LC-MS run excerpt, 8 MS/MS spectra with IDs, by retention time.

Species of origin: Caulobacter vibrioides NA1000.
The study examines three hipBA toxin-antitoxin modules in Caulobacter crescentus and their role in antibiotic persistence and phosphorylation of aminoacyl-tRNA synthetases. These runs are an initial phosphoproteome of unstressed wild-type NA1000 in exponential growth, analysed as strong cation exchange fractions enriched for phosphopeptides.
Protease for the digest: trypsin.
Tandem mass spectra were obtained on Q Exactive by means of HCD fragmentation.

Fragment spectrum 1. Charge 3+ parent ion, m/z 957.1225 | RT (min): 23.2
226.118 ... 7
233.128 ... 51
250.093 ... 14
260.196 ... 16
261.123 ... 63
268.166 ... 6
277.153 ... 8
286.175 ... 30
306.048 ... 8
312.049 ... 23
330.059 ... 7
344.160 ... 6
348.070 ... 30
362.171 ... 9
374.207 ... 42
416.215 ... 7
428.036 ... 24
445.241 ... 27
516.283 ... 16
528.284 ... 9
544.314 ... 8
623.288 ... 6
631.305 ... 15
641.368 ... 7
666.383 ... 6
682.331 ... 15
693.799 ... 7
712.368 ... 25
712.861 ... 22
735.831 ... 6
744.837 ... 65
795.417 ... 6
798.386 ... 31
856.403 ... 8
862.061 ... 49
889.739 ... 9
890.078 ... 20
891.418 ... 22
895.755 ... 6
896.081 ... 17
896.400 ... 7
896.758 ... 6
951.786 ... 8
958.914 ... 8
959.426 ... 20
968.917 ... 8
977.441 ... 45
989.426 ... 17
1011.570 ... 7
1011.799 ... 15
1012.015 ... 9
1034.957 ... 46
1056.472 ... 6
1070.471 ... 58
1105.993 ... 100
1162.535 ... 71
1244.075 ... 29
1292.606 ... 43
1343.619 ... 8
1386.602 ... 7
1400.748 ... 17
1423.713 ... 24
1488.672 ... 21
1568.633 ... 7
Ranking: {"ALTPYLAADGDADGDGVSNRDEYAATIK": "highly likely, 90%"}
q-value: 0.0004 | Protein match: AraC-family transcriptional regulator (CCNA_01857, A0A0H3CAH0) | Residues: 161-188 | Taxon: Caulobacter vibrioides | Observed mass: 2868.346 Da
What each peak is:
260.20 → y(2)
666.38 → y(6)
795.42 → y(7)
1423.71 → y(13)
712.37 → y(13)++
798.39 → y(15)++
891.42 → y(17)++
977.44 → y(19)++
1034.96 → y(20)++
1070.47 → y(21)++
1105.99 → y(22)++
1162.54 → y(23)++
1244.08 → y(24)++
1292.61 → y(25)++
862.06 → y(25)+++
286.18 → b(3)
268.17 → b(3)-H2O
528.28 → b(5)-H2O
641.37 → b(6)-H2O
233.13 → int PY-CO
261.12 → int PY
277.15 → int YL
344.16 → int TPY-H2O
362.17 → int TPY
374.21 → int PYL
445.24 → int PYLA
516.28 → int PYLAA
631.31 → int PYLAAD

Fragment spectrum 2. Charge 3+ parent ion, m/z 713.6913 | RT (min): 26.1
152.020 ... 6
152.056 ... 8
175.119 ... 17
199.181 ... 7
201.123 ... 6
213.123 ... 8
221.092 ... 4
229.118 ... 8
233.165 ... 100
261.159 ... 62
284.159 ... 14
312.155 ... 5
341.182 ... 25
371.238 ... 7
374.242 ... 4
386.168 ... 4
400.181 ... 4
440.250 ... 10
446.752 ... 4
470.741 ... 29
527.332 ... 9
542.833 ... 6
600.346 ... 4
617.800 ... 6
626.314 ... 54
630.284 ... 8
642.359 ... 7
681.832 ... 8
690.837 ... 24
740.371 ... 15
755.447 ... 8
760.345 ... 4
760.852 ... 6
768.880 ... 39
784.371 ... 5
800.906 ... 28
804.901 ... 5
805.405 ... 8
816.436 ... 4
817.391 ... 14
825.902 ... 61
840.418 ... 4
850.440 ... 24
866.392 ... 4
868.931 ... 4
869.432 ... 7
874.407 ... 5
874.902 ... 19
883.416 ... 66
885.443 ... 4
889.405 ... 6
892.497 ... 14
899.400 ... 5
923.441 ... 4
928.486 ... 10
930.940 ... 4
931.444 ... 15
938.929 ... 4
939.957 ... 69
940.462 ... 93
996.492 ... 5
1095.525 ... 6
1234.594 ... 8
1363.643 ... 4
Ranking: {"FLIDNGVEPVDFNGYGARR": "almost certain, 99%"}
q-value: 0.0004 | Protein match: Aconitate hydratase (acnA, A0A0H3CE29) | Residues: 694-712 | Taxon: Caulobacter vibrioides | Observed mass: 2138.052 Da
What each peak is:
175.12 → y(1)
470.74 → y(8)++
626.31 → y(11)++
690.84 → y(12)++
740.37 → y(13)++
768.88 → y(14)++
825.90 → y(15)++
883.42 → y(16)++
939.96 → y(17)++
996.49 → y(18)++
261.16 → b(2)
374.24 → b(3)
923.44 → y(8)-NH3
1234.59 → y(11)-NH3
617.80 → y(11)-NH3++
1363.64 → y(12)-NH3
681.83 → y(12)-H2O++
817.39 → y(15)-NH3++
874.41 → y(16)-H2O++
874.90 → y(16)-NH3++
931.44 → y(17)-NH3++
233.17 → a(2)
201.12 → int ID-CO
221.09 → int GY
229.12 → int ID
312.16 → int PVD
386.17 → int DNGV
400.18 → int IDNG
630.28 → int PVDFNG
940.46 → y(17)++ 13C

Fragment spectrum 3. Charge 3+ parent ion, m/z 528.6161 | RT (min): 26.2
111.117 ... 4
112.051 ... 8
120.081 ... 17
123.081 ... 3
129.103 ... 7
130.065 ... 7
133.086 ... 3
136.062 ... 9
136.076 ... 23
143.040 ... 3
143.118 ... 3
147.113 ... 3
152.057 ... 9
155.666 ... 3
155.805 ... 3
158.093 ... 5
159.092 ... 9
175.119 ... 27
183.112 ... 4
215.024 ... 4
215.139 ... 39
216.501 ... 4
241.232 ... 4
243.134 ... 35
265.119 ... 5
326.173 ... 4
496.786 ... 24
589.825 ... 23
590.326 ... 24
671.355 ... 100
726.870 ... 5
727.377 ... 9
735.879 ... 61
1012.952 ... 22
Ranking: {"IEYWGLRNLTYR": "highly likely, 90%"}
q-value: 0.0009 | Protein match: Small ribosomal subunit protein bS6 (rpsF, B8GVN6) | Residues: 40-51 | Taxon: Caulobacter vibrioides | Observed mass: 1582.826 Da
What each peak is:
175.12 → y(1)
496.79 → y(8)++
589.83 → y(9)++
671.36 → y(10)++
735.88 → y(11)++
243.13 → b(2)
158.09 → y(1)-NH3
726.87 → y(11)-H2O++
215.14 → a(2)
265.12 → int TY
136.08 → Imm-Y
159.09 → Imm-W
590.33 → y(9)++ 13C
727.38 → y(11)-H2O++ 13C

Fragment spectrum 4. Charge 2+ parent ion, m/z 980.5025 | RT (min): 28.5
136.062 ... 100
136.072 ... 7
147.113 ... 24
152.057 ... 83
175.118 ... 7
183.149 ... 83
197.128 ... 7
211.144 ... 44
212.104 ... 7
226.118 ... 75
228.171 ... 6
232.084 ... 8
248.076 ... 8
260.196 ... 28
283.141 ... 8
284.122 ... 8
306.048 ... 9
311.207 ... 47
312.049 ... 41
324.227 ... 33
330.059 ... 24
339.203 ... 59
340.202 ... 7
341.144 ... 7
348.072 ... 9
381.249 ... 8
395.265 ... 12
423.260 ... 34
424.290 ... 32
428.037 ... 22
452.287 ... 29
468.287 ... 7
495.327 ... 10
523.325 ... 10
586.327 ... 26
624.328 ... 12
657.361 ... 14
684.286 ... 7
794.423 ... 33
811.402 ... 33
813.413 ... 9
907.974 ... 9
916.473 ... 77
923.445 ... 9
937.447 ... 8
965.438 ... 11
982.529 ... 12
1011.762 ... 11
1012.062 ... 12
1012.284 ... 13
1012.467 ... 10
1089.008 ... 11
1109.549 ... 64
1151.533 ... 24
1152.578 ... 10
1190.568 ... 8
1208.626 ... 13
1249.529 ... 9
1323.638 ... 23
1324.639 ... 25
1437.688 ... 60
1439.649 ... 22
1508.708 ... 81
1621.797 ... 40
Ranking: {"GAPILANDVWEHAYYLK": "almost certain, 99%"}
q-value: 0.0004 | Protein match: Superoxide dismutase (CCNA_01855, A0A0H3C8Y7) | Residues: 192-208 | Taxon: Caulobacter vibrioides | Observed mass: 1958.990 Da
What each peak is:
147.11 → y(1)
260.20 → y(2)
423.26 → y(3)
586.33 → y(4)
657.36 → y(5)
794.42 → y(6)
1109.55 → y(8)
1208.63 → y(9)
1323.64 → y(10)
1437.69 → y(11)
1508.71 → y(12)
1621.80 → y(13)
811.40 → y(13)++
916.47 → y(15)++
226.12 → b(3)
339.20 → b(4)
452.29 → b(5)
523.33 → b(6)
907.97 → y(15)-NH3++
311.21 → a(4)
424.29 → a(5)
495.33 → a(6)
183.15 → int PI-CO
211.14 → int PI
324.23 → int PIL
395.27 → int APIL
1324.64 → y(10) 13C

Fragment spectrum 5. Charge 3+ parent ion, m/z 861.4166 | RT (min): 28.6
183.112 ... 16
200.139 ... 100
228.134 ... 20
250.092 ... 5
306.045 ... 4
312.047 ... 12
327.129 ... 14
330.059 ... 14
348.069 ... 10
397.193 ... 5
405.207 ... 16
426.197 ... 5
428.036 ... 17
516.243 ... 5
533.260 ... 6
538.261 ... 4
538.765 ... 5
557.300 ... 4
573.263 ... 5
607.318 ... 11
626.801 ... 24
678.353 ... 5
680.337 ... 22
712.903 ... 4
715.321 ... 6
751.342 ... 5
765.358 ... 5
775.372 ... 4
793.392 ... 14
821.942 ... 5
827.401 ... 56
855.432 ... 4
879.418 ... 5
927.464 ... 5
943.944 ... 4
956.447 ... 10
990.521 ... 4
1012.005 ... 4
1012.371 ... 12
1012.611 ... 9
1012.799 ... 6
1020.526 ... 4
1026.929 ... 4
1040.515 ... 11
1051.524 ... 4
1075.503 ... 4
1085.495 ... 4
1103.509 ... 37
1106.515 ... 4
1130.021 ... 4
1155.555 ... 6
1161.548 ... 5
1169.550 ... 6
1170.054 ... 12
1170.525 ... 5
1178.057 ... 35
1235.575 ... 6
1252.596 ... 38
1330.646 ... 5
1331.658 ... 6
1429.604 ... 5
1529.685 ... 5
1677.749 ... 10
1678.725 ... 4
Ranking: {"NLPTGTIHADYFPDNVFFQSNGK": "highly likely, 90%"}
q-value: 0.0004 | Protein match: Homoserine kinase (thrB, B8H4W6) | Residues: 184-206 | Taxon: Caulobacter vibrioides | Observed mass: 2581.228 Da
What each peak is:
405.21 → y(4)
533.26 → y(5)
680.34 → y(6)
827.40 → y(7)
1040.52 → y(9)
1155.56 → y(10)
1252.60 → y(11)
626.80 → y(11)++
1677.75 → y(14)
1178.06 → y(21)++
228.13 → b(2)
1020.53 → b(10)
1330.65 → b(12)
516.24 → y(5)-NH3
1235.58 → y(11)-NH3
1169.55 → y(21)-NH3++
200.14 → a(2)
327.13 → int PDN
426.20 → int PDNV
573.26 → int PDNVF
607.32 → int PTGTIH
1170.05 → y(21)-NH3++ 13C
1331.66 → b(12) 13C

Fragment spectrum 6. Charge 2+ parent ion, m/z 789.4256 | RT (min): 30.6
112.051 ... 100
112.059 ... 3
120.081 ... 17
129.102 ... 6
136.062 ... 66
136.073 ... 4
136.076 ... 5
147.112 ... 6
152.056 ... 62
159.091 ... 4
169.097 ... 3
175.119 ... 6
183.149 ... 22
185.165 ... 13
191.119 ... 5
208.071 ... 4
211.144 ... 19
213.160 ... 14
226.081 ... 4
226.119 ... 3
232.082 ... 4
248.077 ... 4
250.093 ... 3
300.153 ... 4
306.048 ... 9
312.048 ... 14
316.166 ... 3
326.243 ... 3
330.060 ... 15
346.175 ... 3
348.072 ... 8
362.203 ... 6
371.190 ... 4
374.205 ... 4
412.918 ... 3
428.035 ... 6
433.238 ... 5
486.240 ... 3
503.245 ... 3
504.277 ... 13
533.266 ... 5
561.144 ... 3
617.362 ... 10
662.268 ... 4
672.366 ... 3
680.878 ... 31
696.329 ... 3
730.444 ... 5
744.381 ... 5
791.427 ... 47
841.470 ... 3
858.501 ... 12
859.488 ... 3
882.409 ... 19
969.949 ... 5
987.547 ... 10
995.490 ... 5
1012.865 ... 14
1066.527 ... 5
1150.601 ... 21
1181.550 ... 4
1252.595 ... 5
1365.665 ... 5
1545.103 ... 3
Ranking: {"LVLADALWYTQER": "highly likely, 90%"}
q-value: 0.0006 | Protein match: Probable cytosol aminopeptidase (pepA, Q9A7M9) | Residues: 345-357 | Taxon: Caulobacter vibrioides | Observed mass: 1576.837 Da
What each peak is:
175.12 → y(1)
533.27 → y(4)
696.33 → y(5)
882.41 → y(6)
995.49 → y(7)
1066.53 → y(8)
1181.55 → y(9)
1252.60 → y(10)
1365.67 → y(11)
213.16 → b(2)
326.24 → b(3)
185.17 → a(2)
136.08 → Imm-Y
159.09 → Imm-W

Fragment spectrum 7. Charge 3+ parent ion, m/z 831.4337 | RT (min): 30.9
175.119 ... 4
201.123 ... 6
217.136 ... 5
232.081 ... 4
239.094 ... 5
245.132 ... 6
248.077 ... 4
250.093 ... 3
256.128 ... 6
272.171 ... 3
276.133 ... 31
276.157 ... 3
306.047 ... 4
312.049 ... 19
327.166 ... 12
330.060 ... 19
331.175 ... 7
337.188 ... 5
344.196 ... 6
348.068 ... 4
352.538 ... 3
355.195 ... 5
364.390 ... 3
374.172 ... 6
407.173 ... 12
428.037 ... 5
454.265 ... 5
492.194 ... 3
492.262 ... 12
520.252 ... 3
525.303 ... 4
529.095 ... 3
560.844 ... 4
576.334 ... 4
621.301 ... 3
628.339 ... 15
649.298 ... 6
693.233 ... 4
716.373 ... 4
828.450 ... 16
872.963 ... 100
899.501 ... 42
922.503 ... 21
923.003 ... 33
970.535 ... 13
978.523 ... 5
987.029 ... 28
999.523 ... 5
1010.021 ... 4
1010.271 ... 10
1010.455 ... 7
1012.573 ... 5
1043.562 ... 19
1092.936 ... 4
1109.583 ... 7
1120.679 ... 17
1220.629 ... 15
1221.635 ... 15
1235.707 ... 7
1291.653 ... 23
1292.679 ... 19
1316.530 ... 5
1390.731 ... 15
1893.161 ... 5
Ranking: {"AGFMLEVPASVVASYAPVREAAEK": "highly likely, 90%"}
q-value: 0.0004 | Protein match: Iron-sulfur cluster carrier protein (CCNA_02180, A0A0H3CBE0) | Residues: 40-63 | Taxon: Caulobacter vibrioides | Observed mass: 2491.279 Da
What each peak is:
276.16 → y(2)
899.50 → y(8)
970.54 → y(9)
1220.63 → y(11)
1291.65 → y(12)
1390.73 → y(13)
872.96 → y(17)++
922.50 → y(18)++
987.03 → y(19)++
1043.56 → y(20)++
276.13 → b(3)
407.17 → b(4)
520.25 → b(5)
649.30 → b(6)
978.52 → y(19)-NH3++
492.26 → a(5)
621.30 → a(6)
217.14 → int ML-CO
245.13 → int ML
256.13 → int PAS
355.20 → int VPAS
374.17 → int MLE
454.27 → int PASVV
525.30 → int PASVVA
923.00 → y(18)++ 13C
1221.64 → y(11) 13C

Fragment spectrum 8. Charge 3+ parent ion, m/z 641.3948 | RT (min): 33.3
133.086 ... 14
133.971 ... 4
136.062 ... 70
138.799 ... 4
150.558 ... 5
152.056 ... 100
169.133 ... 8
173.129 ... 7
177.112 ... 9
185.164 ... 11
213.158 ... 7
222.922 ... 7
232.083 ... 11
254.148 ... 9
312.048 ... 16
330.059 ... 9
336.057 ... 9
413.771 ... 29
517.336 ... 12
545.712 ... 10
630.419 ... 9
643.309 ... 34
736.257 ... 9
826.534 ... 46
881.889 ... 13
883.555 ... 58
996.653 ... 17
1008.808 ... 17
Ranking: {"LVQSLGGATVIGPVLLGLSK": "highly likely, 90%"}
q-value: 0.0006 | Protein match: NADP-dependent malic enzyme (CCNA_03663, A0A0H3CFK2) | Residues: 715-734 | Taxon: Caulobacter vibrioides | Observed mass: 1921.163 Da
What each peak is:
517.34 → y(5)
630.42 → y(6)
826.53 → y(8)
413.77 → y(8)++
883.56 → y(9)
996.65 → y(10)
213.16 → b(2)
185.16 → a(2)
254.15 → int GPV